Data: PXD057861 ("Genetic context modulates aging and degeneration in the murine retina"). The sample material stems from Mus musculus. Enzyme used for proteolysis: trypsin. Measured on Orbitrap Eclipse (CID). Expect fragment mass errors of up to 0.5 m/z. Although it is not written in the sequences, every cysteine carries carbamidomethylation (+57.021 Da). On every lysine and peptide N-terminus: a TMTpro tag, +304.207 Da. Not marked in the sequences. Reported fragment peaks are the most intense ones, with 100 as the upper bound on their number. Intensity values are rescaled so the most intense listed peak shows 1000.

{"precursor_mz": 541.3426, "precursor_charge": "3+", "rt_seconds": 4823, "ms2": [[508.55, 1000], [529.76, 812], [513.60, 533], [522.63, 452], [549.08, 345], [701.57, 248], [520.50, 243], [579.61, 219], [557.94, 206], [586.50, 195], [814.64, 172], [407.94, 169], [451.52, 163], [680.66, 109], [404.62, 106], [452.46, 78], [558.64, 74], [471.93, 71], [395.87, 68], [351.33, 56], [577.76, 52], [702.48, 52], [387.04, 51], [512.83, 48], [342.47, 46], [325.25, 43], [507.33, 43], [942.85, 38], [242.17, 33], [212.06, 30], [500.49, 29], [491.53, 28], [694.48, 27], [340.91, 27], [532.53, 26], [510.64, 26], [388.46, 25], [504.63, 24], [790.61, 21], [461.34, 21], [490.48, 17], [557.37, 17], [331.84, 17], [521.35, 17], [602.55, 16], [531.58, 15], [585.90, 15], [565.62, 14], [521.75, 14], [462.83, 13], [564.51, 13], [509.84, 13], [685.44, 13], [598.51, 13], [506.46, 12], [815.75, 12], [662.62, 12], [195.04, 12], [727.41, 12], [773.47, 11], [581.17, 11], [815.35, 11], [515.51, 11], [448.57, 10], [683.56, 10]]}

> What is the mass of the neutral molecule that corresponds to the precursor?
The value is 1621.006 Da, the product of (m/z − 1.00728) and 3.

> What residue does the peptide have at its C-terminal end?
K, lysine.

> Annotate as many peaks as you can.
340.91 → y4^2
404.62 → b1
407.94 → b5^2
451.52 → y1
471.93 → b6^2
491.53 → y2-NH3
508.55 → y2
513.60 → b7-H2O^2
522.63 → b7^2
549.08 → b8-H2O^2
557.94 → b8^2
579.61 → y3
586.50 → b9^2
680.66 → y4
701.57 → b4
702.48 → b4 isotope
790.61 → y5-H2O
814.64 → b5
942.85 → b6

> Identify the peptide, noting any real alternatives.
VPTVLQTAGK
How sure: 99%
Lower-ranked matches: none

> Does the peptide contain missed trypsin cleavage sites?
None.

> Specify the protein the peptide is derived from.
Retinol-binding protein 3 (Rbp3, P49194), residues 935 to 944.

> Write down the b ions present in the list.
b1, b4, b5, b6, b7, b8 and b9.